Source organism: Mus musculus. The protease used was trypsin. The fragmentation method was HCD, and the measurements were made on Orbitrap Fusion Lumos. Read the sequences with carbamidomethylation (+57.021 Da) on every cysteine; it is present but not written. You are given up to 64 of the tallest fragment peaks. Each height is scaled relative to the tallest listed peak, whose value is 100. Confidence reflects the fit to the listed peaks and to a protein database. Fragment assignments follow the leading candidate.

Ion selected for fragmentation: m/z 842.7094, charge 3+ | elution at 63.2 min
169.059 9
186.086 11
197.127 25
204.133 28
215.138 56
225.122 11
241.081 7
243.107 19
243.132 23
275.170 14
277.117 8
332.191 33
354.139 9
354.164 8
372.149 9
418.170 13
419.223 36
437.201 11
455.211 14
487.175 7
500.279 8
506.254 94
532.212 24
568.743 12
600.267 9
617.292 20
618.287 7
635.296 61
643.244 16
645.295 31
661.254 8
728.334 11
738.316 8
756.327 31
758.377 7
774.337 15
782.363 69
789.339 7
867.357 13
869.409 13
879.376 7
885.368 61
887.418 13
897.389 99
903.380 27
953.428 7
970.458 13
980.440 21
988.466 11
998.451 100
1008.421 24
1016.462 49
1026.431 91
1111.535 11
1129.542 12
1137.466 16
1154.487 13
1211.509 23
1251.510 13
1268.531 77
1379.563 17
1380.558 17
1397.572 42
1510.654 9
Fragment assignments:
204.13 y2+ +GK
275.17 y3+ +A
332.19 y4+ +G
419.22 y5+ +S
506.25 y6+ +S
635.30 y7+ +E
782.36 y8+ +F
897.39 y9+ +D
1026.43 y10+ +E
1154.49 y11+ +Q
1211.51 y12+ +G
1268.53 y13+ +G
1397.57 y14+ +E
1510.65 y15+ +L
243.13 b2+ +EI
789.34 b6+
903.38 b7+ +N
1016.46 b8+ +L
1129.54 b9+ +L
617.29 y7-H2O+
879.38 y9-H2O+
1008.42 y10-H2O+
1137.47 y11-NH3+
568.74 y11-H2O++
1251.51 y13-NH3+
1379.56 y14-H2O+
1380.56 y14-NH3+
225.12 b2-H2O+
354.16 b3-H2O+
455.21 b4-H2O+
885.37 b7-H2O+
998.45 b8-H2O+
1111.54 b9-H2O+
215.14 a2+
988.47 a8+
186.09 internal GQ
243.11 internal GGQ
277.12 internal FE
372.15 internal EGGQ
418.17 internal TYH(+15.99)
532.21 internal TYH(+15.99)N
Putative IDs:
- EIETYH(+15.99)NLLEGGQEDFESSGAGK (prob. 75%)
- none of these (prob. 25%)